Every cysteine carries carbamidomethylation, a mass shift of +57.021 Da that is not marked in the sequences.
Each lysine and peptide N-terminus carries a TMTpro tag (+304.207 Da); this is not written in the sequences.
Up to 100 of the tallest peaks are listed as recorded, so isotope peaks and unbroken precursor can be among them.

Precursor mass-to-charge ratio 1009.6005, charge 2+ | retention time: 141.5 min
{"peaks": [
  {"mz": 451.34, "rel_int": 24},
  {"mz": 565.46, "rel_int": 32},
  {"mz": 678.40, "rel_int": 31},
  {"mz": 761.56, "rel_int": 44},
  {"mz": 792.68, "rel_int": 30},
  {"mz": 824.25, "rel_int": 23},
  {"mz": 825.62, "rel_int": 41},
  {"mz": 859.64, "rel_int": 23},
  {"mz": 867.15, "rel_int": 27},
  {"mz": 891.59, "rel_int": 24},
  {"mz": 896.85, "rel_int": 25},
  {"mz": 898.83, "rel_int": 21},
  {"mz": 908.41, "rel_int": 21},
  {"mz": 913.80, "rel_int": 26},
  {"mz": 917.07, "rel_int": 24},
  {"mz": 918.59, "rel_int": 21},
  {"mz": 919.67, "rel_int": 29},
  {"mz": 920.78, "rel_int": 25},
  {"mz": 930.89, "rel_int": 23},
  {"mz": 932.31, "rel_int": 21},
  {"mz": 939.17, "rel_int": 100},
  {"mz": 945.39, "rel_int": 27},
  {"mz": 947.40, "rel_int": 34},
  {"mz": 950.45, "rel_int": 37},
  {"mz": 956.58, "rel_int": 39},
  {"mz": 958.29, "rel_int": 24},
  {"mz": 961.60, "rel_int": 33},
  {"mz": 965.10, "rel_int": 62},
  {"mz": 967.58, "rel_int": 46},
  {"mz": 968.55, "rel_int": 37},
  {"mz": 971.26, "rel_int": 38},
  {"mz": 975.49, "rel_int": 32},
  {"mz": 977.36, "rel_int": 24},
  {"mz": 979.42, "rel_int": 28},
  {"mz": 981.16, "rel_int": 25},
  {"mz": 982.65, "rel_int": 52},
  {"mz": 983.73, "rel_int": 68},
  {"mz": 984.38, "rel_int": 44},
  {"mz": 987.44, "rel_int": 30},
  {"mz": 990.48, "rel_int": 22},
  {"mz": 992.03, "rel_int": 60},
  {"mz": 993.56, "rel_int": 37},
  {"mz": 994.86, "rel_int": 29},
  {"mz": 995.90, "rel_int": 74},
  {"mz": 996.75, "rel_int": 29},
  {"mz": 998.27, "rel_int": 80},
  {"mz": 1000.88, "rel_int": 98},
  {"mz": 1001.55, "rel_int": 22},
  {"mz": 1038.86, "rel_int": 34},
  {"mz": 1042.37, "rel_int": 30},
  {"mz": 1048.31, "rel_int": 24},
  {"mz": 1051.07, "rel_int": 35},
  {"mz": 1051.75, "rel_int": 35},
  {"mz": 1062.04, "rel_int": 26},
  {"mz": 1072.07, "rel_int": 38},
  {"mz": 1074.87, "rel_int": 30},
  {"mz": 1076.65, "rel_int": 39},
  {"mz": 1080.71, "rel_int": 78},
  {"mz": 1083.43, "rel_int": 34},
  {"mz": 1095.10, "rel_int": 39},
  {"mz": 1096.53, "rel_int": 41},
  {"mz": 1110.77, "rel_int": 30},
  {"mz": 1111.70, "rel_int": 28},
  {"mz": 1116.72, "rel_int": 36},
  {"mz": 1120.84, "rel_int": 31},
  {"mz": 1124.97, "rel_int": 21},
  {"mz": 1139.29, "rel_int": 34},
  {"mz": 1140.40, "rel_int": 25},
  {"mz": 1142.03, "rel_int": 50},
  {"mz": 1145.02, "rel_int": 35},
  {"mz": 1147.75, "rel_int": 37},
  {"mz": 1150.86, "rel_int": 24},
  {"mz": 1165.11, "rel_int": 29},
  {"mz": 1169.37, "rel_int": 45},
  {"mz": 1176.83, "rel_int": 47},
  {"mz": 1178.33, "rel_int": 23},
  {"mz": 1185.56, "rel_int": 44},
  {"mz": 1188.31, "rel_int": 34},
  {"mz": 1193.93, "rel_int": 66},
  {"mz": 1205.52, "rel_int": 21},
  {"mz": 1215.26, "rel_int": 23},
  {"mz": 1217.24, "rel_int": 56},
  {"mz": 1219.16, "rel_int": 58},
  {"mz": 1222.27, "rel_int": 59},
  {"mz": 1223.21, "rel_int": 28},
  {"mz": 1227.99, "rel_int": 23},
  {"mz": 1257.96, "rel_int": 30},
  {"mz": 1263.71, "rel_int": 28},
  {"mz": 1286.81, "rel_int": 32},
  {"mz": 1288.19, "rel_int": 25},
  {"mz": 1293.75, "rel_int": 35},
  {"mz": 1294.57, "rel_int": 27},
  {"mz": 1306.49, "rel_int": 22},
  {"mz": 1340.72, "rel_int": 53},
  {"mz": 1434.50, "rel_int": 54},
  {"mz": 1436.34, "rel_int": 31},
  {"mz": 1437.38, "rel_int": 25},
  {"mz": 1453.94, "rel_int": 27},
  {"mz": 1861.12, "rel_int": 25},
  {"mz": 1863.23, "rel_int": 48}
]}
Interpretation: FQNSSVILFLNK
Assignment confidence: 75%
Also possible: none of these - 25%
Observed mass: 2017.186 Da
Assigned peaks: 451.34 (y1) | 565.46 (y2) | 678.40 (y3) | 825.62 (y4) | 1051.75 (y6) | 1150.86 (y7) | 967.58 (b6) | 1080.71 (b7) | 1453.94 (b10) | 1000.88 (p-H2O^2+)

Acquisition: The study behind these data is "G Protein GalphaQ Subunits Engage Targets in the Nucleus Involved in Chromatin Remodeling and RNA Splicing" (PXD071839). Organism: Homo sapiens. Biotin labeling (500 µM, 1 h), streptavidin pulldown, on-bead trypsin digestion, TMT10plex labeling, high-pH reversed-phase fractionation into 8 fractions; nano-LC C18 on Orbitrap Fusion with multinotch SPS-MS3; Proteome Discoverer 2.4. The sample: strain: HEK293A; material: cells; extract: streptavidin pulldown of biotinylated proteins; multiplexed conditions: Galphaq(Q209L)-TurboID, Galphaq(wild type)-TurboID, TurboID-CaaX control. Proteolysis: trypsin. Fragmentation was carried out by CID, with Orbitrap Fusion as the instrument. Fragments were measured at unit resolution, so match them within 0.5 m/z.